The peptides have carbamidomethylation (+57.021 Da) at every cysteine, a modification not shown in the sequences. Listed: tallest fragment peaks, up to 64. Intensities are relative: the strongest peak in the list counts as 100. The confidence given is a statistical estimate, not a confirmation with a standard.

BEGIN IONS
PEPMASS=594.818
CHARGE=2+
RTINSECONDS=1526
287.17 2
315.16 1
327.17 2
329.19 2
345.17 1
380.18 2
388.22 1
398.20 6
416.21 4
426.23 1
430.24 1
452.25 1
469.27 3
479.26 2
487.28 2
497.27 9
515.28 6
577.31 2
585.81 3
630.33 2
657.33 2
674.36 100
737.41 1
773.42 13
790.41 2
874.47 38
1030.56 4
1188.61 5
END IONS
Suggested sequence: ASGVTVPFTPGR
How sure: 0.99
Not ruled out: none close
Modifications: none | Molecular formula: C53H85N15O16 | Monoisotopic mass: 1187.6299 Da | Share of listed intensity explained: 91% | Cleavages seen: 7 of 11 | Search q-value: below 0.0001 | Protein's organism: Periconia digitata
Assignments: {"329.19": "y3", "430.24": "y4", "577.31": "y5", "674.36": "y6", "773.42": "y7", "874.47": "y8", "1030.56": "y10", "315.16": "b4", "416.21": "b5", "515.28": "b6", "657.33": "y6-NH3", "398.20": "b5-H2O", "497.27": "b6-H2O", "287.17": "a4", "388.22": "a5", "487.28": "a6", "585.81": "precursor-H2O^2+", "345.17": "internal SGVT"}

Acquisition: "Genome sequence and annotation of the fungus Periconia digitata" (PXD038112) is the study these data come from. Source organism: Periconia digitata. Sample conditions: strain: Y3 (CNCM I-4278); material: mycelium. The digesting enzyme was trypsin. Source instrument: timsTOF Pro.